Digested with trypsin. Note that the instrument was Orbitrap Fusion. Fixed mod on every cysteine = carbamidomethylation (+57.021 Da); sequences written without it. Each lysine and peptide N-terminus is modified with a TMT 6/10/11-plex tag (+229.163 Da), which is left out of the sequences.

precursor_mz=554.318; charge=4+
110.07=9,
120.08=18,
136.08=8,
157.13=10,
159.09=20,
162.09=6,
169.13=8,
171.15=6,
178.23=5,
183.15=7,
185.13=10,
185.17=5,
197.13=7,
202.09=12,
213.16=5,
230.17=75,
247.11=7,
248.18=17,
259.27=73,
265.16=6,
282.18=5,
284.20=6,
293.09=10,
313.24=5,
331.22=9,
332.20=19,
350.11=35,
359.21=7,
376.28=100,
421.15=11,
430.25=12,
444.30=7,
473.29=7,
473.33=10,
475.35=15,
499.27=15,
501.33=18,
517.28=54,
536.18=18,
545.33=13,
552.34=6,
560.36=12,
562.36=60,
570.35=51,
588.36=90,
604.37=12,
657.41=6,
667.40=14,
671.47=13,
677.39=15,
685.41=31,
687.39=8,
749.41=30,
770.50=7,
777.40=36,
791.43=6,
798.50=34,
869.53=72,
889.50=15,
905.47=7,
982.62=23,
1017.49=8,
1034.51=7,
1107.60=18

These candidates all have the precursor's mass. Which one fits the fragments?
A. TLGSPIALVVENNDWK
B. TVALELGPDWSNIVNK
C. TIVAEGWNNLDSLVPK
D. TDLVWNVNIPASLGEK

Option: A; peptide: TLGSPIALVVENNDWK.

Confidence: almost certain, 99%
Ions assigned: internal IA-CO at 157.13 | imm. W at 159.09 | internal IA at 185.13 | internal LV-CO at 185.17 | internal LV at 213.16 | intact tag at 230.17 | internal PIA at 282.18 | internal ALV at 284.20 | b1 at 331.22 | y1 at 376.28 | b2 at 444.30 | a3 at 473.33 | b3 at 501.33 | y2-NH3 at 545.33 | a4 at 560.36 | y2 at 562.36 | b4-H2O at 570.35 | b4 at 588.36 | a5 at 657.41 | b5-H2O at 667.40 | y3 at 677.39 | b5 at 685.41 | a6 at 770.50 | y4 at 791.43 | b6 at 798.50 | b7 at 869.53 | y5 at 905.47 | b8 at 982.62 | y6-NH3 at 1017.49 | y6 at 1034.51